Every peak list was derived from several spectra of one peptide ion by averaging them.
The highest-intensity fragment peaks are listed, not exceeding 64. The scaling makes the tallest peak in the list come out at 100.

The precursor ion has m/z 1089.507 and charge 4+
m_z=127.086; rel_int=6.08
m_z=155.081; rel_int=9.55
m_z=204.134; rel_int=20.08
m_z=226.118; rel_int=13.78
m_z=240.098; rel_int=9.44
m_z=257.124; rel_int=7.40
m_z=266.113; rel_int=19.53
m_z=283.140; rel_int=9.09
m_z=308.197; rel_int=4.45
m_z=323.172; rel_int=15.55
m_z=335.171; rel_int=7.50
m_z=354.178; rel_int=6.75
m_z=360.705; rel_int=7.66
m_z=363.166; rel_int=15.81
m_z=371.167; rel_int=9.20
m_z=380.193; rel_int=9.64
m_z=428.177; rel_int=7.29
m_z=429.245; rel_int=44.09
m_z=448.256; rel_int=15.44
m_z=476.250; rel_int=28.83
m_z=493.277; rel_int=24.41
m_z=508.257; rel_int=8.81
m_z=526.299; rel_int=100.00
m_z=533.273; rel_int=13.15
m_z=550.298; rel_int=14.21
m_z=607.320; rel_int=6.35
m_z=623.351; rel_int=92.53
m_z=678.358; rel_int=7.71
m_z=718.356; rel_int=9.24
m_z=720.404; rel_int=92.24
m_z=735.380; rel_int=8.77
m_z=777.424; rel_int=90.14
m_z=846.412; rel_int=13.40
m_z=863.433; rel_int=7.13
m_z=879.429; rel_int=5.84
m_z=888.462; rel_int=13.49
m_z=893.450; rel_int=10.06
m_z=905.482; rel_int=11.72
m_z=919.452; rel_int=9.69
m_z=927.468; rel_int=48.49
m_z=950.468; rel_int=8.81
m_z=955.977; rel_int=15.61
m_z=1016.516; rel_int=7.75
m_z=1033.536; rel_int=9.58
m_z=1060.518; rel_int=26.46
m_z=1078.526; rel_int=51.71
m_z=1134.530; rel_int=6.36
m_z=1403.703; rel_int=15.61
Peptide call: QGPPLGGQQSQPSAGDGNQDDGPQQGPPQQGGQQQQGPPPPQGK
P(correct): 0.90
Mods: none; Calculated mass: 4353.9983 Da; Matched intensity: 93%; Bonds covered: 20 of 43; Order taken from the database: Q1-P3, P12-Q25, P27-Q30, G31-Q34, P41-Q42, G43-K44
Labelled peaks: 204.134 [y2] | 429.245 [y4] | 526.299 [y5] | 623.351 [y6] | 720.404 [y7] | 360.705 [y7++] | 777.424 [y8] | 905.482 [y9] | 1033.536 [y10] | 1403.703 [y14] | 927.468 [y18++] | 955.977 [y19++] | 283.140 [b3] | 380.193 [b4] | 493.277 [b5] | 550.298 [b6] | 607.320 [b7] | 735.380 [b8] | 863.433 [b9] | 950.468 [b10] | 1078.526 [b11] | 888.462 [y9-NH3] | 1016.516 [y10-NH3] | 266.113 [b3-NH3] | 363.166 [b4-NH3] | 476.250 [b5-NH3] | 533.273 [b6-NH3] | 718.356 [b8-NH3] | 846.412 [b9-NH3] | 1060.518 [b11-H2O] | 127.086 [internal-GP-CO] | 155.081 [internal-GP] | 226.118 [internal-QP] | 257.124 [internal-QQ] | 308.197 [internal-PPL] | 323.172 [internal-PPQ] | 354.178 [internal-PQQ] | 371.167 [internal-GGQQ] | 428.177 [internal-PSAGD] | 508.257 [internal-PQQGP]

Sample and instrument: Material from Homo sapiens was analysed. Fragmentation method: HCD.